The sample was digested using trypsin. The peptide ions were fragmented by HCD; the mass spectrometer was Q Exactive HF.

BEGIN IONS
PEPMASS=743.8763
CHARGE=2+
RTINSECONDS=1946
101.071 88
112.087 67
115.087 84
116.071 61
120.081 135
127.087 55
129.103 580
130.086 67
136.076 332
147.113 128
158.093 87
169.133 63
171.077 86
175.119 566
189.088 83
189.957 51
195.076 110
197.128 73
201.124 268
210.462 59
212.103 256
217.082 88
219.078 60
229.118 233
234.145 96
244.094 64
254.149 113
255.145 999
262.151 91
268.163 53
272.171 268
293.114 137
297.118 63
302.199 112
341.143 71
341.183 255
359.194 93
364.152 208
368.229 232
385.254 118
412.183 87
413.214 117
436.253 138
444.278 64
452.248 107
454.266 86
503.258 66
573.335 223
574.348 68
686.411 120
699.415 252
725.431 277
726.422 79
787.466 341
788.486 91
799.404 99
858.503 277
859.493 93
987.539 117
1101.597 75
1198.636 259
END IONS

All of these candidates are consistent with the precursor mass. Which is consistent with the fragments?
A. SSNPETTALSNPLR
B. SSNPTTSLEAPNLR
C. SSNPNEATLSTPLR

Answer: C
Series b and y, matched ions: 6 for A, 3 for B and 9 for C.

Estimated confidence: 0.99
Peak labels: 175.119 = y1, 385.254 = y3, 573.335 = y5, 686.411 = y6, 787.466 = y7, 858.503 = y8, 987.539 = y9, 1101.597 = y10, 1198.636 = y11, 158.093 = y1-17, 368.229 = y3-17, 341.143 = internal-PNE, 412.183 = internal-PNEA, 112.087 = Imm-R-17